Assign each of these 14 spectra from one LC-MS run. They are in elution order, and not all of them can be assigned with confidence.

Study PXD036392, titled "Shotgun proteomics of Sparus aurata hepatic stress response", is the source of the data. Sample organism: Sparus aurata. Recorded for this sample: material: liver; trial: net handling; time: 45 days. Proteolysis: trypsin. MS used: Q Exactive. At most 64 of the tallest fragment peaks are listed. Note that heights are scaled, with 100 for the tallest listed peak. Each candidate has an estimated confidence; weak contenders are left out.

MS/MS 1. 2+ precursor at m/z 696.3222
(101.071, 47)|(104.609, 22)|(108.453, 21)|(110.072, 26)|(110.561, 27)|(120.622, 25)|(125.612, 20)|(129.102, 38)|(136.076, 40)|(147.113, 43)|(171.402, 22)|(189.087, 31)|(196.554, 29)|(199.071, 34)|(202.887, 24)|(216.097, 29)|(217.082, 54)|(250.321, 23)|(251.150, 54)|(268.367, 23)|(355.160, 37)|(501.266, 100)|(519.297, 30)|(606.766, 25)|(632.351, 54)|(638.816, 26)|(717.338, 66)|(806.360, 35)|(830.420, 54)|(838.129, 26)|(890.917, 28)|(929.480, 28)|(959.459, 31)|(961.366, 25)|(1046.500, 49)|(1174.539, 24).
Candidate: SEQSELSEPEQK via the M+1 peak
Probability: 99%
Theoretical neutral mass: 1389.6260 Da
Labelled peaks: [(147.113, "y1+"), (501.266, "y4+"), (717.338, "y6+"), (830.420, "y7+"), (959.459, "y8+"), (1046.500, "y9+"), (1174.539, "y10+"), (217.082, "b2+"), (129.102, "y1-H2O+"), (199.071, "b2-H2O+"), (189.087, "a2+"), (355.160, "PEQ internal"), (101.071, "imm(Q)")]

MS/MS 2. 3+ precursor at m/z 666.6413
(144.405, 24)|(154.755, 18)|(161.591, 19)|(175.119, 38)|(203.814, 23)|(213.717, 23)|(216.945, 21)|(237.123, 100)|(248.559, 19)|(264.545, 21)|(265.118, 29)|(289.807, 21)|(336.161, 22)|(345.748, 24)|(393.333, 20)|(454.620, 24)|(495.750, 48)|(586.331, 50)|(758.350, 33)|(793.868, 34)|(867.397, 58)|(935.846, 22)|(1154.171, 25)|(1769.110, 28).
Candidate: TYFAHWSDLGPDSPQVR with a sodium ion in place of a proton (+21.982 Da) (unlocalised)
Probability: 40%
Labelled peaks: [(175.119, "y1+"), (586.331, "y5+"), (495.750, "y9++"), (758.350, "y13++"), (793.868, "y14++"), (867.397, "y15++"), (265.118, "b2+"), (237.123, "a2+")]

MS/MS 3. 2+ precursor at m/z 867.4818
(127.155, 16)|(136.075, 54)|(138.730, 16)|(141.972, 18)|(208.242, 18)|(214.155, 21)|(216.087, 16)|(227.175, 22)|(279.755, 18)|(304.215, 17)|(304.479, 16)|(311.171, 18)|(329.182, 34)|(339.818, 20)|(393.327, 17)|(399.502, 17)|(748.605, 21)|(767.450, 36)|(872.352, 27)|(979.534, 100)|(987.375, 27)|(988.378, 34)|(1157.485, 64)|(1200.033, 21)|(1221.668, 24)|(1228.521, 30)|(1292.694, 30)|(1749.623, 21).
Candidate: LSQLAELPDTHQLLR
Probability: 90%
Theoretical neutral mass: 1732.9472 Da
Specificity: one end was not made by the enzyme
Labelled peaks: [(767.450, "y6+"), (979.534, "y8+"), (1221.668, "y10+"), (1292.694, "y11+"), (329.182, "b3+"), (311.171, "b3-H2O+")]

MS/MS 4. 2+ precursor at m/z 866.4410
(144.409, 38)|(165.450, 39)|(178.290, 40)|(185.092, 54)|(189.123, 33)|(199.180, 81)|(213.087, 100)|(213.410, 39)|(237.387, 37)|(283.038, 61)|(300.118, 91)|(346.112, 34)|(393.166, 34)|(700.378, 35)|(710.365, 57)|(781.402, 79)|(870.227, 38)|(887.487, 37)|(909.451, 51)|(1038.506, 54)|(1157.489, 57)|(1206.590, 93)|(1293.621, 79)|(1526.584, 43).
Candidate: LIPDSPAEQALMYQR
Probability: 90%
Theoretical neutral mass: 1730.8662 Da
Specificity: one end was not made by the enzyme
Labelled peaks: [(710.365, "y5+"), (781.402, "y6+"), (909.451, "y7+"), (1038.506, "y8+"), (1206.590, "y10+"), (1293.621, "y11+"), (199.180, "a2+"), (300.118, "PDS internal")]

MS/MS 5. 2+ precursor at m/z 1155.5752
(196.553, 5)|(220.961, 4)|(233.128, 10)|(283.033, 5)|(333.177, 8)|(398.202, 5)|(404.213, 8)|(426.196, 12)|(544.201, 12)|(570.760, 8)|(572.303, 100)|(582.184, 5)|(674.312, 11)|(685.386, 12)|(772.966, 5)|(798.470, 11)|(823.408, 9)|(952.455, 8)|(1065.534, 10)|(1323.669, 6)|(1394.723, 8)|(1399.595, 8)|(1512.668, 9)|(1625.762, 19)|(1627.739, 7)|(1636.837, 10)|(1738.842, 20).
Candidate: PYEGNILEADC[Carbamidomethyl]HILIPAAGEK
Probability: 90%
Theoretical neutral mass: 2309.1362 Da
Labelled peaks: [(333.177, "y3+"), (404.213, "y4+"), (572.303, "y6+"), (685.386, "y7+"), (798.470, "y8+"), (1323.669, "y12+"), (1636.837, "y15+"), (674.312, "b6+"), (1399.595, "b12+"), (1512.668, "b13+"), (1625.762, "b14+"), (1738.842, "b15+"), (544.201, "b5-NH3+"), (233.128, "a2+"), (426.196, "PAAGE internal")]

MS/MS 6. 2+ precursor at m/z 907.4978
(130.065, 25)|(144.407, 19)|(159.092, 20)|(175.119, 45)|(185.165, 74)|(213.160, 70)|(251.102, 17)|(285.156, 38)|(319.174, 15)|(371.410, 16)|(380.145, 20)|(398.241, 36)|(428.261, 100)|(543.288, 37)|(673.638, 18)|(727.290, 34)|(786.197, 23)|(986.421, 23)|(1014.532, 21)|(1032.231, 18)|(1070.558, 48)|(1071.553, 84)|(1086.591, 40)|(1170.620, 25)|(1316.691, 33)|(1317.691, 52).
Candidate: LVGQVFVGGSVIN[Deamidated]DGPVR
Probability: 98%
Theoretical neutral mass: 1812.9734 Da
Labelled peaks: [(175.119, "y1+"), (428.261, "y4+"), (543.288, "y5+"), (1014.532, "y10+"), (1071.553, "y11+"), (1170.620, "y12+"), (1317.691, "y13+"), (213.160, "b2+"), (398.241, "b4+"), (185.165, "a2+"), (285.156, "VGQ internal")]

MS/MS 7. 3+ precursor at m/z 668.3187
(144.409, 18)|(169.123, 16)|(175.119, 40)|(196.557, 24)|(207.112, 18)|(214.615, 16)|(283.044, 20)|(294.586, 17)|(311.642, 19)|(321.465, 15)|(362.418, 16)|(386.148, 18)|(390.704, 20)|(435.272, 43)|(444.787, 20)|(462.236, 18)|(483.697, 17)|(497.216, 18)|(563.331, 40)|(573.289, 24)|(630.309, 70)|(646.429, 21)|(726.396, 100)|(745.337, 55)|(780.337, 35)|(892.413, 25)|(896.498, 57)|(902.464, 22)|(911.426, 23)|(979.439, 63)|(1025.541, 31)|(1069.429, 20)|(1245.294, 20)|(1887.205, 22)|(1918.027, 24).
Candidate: APGC[Carbamidomethyl]PDLSILSFN[Deamidated]GGFHGR
Probability: 90%
Theoretical neutral mass: 2001.9367 Da
Labelled peaks: [(175.119, "y1+"), (573.289, "y5+"), (630.309, "y6+"), (745.337, "y7+"), (892.413, "y8+"), (979.439, "y9+"), (386.148, "b4+"), (911.426, "b9+"), (780.337, "b8-H2O+")]

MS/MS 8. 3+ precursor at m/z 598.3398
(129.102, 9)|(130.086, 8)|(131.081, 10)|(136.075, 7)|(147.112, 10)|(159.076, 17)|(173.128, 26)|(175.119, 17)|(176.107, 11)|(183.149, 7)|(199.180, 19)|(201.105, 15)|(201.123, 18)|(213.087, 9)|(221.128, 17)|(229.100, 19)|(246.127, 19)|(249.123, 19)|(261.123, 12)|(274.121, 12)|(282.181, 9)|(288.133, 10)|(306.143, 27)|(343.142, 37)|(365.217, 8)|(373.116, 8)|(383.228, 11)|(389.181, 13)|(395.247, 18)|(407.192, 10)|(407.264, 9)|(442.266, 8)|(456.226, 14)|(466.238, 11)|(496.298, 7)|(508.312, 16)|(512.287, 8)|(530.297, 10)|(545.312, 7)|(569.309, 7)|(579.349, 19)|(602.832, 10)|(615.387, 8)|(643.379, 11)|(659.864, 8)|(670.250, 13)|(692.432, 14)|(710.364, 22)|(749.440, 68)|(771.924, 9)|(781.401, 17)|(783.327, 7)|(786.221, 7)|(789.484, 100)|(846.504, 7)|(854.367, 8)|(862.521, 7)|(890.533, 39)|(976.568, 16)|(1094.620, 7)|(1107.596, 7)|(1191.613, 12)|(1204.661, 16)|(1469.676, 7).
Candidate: SLIC[Carbamidomethyl]LPMNLPGVHIAR via the M+2 peak
Probability: 90%
Theoretical neutral mass: 1789.9695 Da
Labelled peaks: [(175.119, "y1+"), (496.298, "y4+"), (749.440, "y7+"), (862.521, "y8+"), (976.568, "y9+"), (1204.661, "y11+"), (602.832, "y11++"), (201.123, "b2+"), (456.226, "b4-H2O+"), (569.309, "b5-H2O+"), (173.128, "a2+"), (343.142, "PMN internal")]

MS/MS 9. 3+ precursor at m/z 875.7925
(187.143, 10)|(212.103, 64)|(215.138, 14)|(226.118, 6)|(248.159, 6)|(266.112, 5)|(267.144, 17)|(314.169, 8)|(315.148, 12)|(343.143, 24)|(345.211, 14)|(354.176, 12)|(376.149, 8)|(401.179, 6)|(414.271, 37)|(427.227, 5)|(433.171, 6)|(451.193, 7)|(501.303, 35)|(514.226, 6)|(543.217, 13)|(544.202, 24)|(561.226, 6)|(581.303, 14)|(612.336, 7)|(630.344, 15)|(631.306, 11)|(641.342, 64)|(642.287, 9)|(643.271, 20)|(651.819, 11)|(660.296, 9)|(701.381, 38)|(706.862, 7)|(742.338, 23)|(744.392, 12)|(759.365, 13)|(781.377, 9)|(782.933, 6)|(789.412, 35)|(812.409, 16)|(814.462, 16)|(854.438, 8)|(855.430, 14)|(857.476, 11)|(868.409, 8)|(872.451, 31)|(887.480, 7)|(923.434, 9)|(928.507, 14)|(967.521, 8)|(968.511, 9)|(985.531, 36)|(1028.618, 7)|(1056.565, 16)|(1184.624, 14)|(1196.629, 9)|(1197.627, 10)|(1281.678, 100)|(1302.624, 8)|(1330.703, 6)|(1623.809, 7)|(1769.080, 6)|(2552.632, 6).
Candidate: QGPYDVVLLP[Oxidation]GGMPGAQNLAESPAVK via the M+1 peak
Probability: 65%
Lower-ranked matches: QGPYDVVLLPGGM[Oxidation]PGAQNLAESPAVK via the M+1 peak, 25%
Localization is not certain.
Labelled peaks, assuming the first: [(414.271, "y4+"), (501.303, "y5+"), (630.344, "y6+"), (701.381, "y7+"), (814.462, "y8+"), (928.507, "y9+"), (1056.565, "y10+"), (1184.624, "y12+"), (1281.678, "y13+"), (641.342, "y13++"), (706.862, "y14++"), (561.226, "b5+"), (660.296, "b6+"), (759.365, "b7+"), (872.451, "b8+"), (985.531, "b9+"), (612.336, "y6-H2O+"), (266.112, "b3-NH3+"), (543.217, "b5-H2O+"), (544.202, "b5-NH3+"), (642.287, "b6-H2O+"), (643.271, "b6-NH3+"), (742.338, "b7-NH3+"), (854.438, "b8-H2O+"), (855.430, "b8-NH3+"), (967.521, "b9-H2O+"), (968.511, "b9-NH3+"), (226.118, "PGA internal"), (314.169, "DVV internal"), (343.143, "GGMP internal"), (354.176, "PGAQ internal"), (376.149, "PYD internal"), (427.227, "AQNL internal"), (433.171, "GPYD internal"), (581.303, "PGAQNL internal")]

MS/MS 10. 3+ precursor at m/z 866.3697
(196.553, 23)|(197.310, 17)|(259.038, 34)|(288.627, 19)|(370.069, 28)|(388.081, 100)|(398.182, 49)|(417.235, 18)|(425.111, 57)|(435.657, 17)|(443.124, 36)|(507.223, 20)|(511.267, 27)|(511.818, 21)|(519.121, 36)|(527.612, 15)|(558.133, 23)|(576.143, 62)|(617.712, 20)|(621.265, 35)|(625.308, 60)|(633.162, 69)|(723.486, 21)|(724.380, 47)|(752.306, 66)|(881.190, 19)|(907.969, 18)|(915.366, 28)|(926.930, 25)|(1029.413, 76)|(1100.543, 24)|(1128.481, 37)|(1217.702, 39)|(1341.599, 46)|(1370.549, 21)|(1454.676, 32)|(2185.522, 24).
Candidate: C[Pyro-carbamidomethyl]DEMGGIPYHINVVNYMNEC[Carbamidomethyl]AK
Probability: 75%
Labelled peaks: [(507.223, "y4+"), (621.265, "y5+"), (752.306, "y6+"), (915.366, "y7+"), (1029.413, "y8+"), (1128.481, "y9+"), (1341.599, "y11+"), (1454.676, "y12+"), (259.038, "b2+"), (388.081, "b3+"), (519.121, "b4+"), (576.143, "b5+"), (633.162, "b6+"), (1370.549, "b12+"), (370.069, "b3-H2O+"), (558.133, "b5-H2O+"), (398.182, "PYH internal"), (511.267, "IPYH internal"), (625.308, "PYHIN internal"), (724.380, "PYHINV internal")]

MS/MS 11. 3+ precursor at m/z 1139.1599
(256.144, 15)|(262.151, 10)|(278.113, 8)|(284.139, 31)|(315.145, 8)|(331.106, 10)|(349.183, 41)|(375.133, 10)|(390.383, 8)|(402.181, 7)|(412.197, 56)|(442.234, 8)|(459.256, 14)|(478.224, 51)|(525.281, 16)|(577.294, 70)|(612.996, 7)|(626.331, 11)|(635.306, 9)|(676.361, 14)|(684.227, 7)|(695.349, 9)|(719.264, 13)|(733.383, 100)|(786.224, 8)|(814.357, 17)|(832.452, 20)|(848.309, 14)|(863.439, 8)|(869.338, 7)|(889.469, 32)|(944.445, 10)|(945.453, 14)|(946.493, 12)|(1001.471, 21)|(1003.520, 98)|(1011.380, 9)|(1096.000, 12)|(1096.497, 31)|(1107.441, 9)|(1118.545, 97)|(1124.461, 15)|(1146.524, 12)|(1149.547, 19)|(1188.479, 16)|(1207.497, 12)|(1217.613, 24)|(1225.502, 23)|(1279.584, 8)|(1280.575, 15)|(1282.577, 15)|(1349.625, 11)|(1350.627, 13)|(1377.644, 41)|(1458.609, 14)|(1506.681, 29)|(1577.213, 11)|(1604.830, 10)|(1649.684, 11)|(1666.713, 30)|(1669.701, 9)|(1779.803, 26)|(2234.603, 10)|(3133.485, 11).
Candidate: MNEDTGAEYLTPWQLC[Carbamidomethyl]EC[Carbamidomethyl]VDGGGVGVVESSR
Probability: 90%
Theoretical neutral mass: 3414.4803 Da
Labelled peaks: [(262.151, "y2+"), (349.183, "y3+"), (478.224, "y4+"), (577.294, "y5+"), (676.361, "y6+"), (733.383, "y7+"), (832.452, "y8+"), (889.469, "y9+"), (946.493, "y10+"), (1003.520, "y11+"), (1118.545, "y12+"), (1217.613, "y13+"), (1377.644, "y14+"), (1506.681, "y15+"), (1666.713, "y16+"), (1779.803, "y17+"), (1096.000, "y20++"), (1146.524, "y21++"), (375.133, "b3+"), (719.264, "b7+"), (848.309, "b8+"), (1011.380, "b9+"), (1124.461, "b10+"), (1225.502, "b11+"), (1649.684, "y16-NH3+"), (1207.497, "b11-H2O+"), (256.144, "PW-CO internal"), (284.139, "PW internal"), (315.145, "WQ internal"), (402.181, "QLC[Carbamidomethyl] internal"), (412.197, "PWQ internal"), (525.281, "PWQL internal"), (814.357, "PWQLC[Carbamidomethyl]E internal"), (1096.497, "y20++ iso1")]

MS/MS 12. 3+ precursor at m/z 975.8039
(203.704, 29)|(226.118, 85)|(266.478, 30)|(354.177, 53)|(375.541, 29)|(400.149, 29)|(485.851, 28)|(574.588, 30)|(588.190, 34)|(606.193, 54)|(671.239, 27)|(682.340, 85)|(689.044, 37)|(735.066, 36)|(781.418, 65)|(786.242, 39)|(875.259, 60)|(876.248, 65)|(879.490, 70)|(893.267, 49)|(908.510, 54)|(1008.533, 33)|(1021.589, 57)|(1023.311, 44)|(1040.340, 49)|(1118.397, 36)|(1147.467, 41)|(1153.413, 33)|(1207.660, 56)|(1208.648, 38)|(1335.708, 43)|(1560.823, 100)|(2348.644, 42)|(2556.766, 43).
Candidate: C[Carbamidomethyl]FN[Ammonia-loss]NSDGDFLIVPQQGEILITTEFGK
Probability: 20%
Lower-ranked matches: C[Carbamidomethyl]FNN[Ammonia-loss]SDGDFLIVPQQGEILITTEFGK, 20%
Localization is not certain.
Labelled peaks, assuming the first: [(682.340, "y6+"), (908.510, "y8+"), (1021.589, "y9+"), (1207.660, "y11+"), (1335.708, "y12+"), (1560.823, "y14+"), (606.193, "b5+"), (893.267, "b8+"), (1040.340, "b9+"), (1153.413, "b10+"), (588.190, "b5-H2O+"), (875.259, "b8-H2O+"), (876.248, "b8-NH3+"), (1023.311, "b9-NH3+"), (226.118, "PQ internal"), (354.177, "PQQ internal")]

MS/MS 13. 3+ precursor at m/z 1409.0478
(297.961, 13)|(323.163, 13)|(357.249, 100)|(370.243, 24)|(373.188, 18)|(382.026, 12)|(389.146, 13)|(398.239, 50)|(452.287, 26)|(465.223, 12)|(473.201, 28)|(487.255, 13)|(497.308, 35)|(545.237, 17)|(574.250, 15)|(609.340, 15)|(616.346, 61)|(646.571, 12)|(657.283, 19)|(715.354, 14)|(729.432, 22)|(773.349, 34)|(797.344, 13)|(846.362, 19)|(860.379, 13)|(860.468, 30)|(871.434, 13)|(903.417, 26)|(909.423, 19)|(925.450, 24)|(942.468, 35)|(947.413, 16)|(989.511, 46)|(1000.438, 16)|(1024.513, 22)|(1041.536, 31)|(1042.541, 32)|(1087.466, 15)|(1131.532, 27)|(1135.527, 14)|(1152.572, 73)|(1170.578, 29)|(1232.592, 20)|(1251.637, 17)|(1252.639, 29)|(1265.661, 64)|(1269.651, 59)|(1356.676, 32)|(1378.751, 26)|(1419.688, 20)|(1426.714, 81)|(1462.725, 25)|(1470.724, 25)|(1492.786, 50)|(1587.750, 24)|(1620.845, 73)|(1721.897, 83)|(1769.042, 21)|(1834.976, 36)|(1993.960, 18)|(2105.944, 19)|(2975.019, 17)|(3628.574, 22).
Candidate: GLNLVGC[Carbamidomethyl]DLVEVSP[Oxidation]PYDTTGNTALTGANLLYEMLC[Carbamidomethyl]VLPK via the M+1 peak
Probability: 45%
Lower-ranked matches: GLNLVGC[Carbamidomethyl]DLVEVSPP[Oxidation]YDTTGNTALTGANLLYEMLC[Carbamidomethyl]VLPK via the M+1 peak, 45%
Localization is not certain.
Labelled peaks, assuming the first: [(357.249, "y3+"), (616.346, "y5+"), (729.432, "y6+"), (860.468, "y7+"), (989.511, "y8+"), (1152.572, "y9+"), (1265.661, "y10+"), (1378.751, "y11+"), (1492.786, "y12+"), (1620.845, "y14+"), (1721.897, "y15+"), (1834.976, "y16+"), (398.239, "b4+"), (497.308, "b5+"), (942.468, "b9+"), (1041.536, "b10+"), (1170.578, "b11+"), (1269.651, "b12+"), (1356.676, "b13+"), (925.450, "b9-NH3+"), (1024.513, "b10-NH3+"), (1251.637, "b12-H2O+"), (370.243, "a4+"), (373.188, "LC[Carbamidomethyl]V internal"), (389.146, "C[Carbamidomethyl]DL internal"), (1042.541, "b10+ iso1"), (1252.639, "b12-H2O+ iso1")]

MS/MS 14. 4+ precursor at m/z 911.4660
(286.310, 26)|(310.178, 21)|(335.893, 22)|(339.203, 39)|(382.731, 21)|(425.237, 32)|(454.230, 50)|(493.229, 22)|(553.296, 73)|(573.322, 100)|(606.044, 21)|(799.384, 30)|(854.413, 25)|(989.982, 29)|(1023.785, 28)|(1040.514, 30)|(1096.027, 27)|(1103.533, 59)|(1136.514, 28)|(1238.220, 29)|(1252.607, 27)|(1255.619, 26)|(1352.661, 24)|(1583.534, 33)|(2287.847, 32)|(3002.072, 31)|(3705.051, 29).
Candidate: VDPAAVVEAAAEEVLVTATVPLVDASPGNFDPEVTK with a sodium ion in place of a proton (+21.982 Da); the site is not settled
Probability: 40%
Labelled peaks: [(573.322, "y5+"), (1103.533, "y10+"), (854.413, "y16++"), (989.982, "y19++"), (1040.514, "y20++"), (454.230, "b5+"), (553.296, "b6+"), (1252.607, "b13+"), (339.203, "PAAV internal")]